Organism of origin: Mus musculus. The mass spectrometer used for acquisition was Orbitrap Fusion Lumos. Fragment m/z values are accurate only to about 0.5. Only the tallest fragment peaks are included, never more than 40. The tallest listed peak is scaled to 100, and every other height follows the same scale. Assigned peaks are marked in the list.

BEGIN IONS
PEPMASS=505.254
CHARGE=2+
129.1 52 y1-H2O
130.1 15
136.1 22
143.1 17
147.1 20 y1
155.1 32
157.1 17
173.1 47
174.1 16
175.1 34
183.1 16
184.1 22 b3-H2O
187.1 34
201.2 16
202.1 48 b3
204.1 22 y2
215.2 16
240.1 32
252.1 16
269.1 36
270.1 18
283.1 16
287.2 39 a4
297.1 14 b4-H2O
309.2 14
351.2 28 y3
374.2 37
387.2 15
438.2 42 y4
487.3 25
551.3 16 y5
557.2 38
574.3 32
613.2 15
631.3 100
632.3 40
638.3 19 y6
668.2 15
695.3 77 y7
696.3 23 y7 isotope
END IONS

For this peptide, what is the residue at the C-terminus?
K (lysine).

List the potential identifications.
GGSLGSLSM(ox)GK
Assignment confidence: near certain